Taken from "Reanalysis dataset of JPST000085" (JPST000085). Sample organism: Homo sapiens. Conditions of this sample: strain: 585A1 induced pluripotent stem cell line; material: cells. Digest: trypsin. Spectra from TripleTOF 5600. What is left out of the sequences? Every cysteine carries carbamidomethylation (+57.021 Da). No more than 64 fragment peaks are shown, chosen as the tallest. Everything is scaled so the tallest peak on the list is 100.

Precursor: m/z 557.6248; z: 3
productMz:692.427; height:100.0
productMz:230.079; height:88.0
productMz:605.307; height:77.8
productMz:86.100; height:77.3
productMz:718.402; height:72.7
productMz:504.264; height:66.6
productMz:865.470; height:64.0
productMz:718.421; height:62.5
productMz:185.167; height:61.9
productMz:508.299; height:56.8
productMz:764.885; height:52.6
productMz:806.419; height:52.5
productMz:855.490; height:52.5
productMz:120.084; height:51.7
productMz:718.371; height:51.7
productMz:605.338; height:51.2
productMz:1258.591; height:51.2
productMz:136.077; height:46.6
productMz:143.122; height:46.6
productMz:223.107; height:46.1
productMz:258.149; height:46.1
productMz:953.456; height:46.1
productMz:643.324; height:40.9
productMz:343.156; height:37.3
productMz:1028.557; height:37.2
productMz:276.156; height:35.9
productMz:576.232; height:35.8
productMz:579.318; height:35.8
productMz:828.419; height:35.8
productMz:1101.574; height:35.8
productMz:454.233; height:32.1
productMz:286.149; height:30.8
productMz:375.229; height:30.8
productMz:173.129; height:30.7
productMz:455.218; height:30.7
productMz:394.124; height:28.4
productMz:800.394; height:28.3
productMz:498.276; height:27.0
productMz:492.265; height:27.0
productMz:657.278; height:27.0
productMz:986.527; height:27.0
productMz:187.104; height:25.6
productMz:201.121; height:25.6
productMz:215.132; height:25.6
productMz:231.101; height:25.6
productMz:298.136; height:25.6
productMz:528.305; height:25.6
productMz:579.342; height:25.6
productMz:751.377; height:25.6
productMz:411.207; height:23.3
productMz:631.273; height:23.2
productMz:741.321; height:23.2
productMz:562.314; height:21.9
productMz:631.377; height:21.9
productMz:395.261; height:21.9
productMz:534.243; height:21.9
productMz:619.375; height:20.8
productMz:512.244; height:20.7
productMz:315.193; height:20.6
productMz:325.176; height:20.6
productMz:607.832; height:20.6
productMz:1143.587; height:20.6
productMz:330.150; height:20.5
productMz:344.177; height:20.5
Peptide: VLSLDDYFITEVEK (confidence 99%)
PTMs: none; Backbone bonds with an ion: 9 of 13; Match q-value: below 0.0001; From protein: YLP motif-containing protein 1 (YLPM1, P49750); Neutral mass: 1669.853 Da
Labelled peaks: Imm-Y at 136.08; a2 at 185.17; y2-H2O at 258.15; y2 at 276.16; y3 at 375.23; int. DDY at 394.12; b4-H2O at 395.26; y4 at 504.26; b5 at 528.31; y5 at 605.31; b6 at 643.32; y6 at 718.40; y7 at 865.47; b8 at 953.46; y10 at 1258.59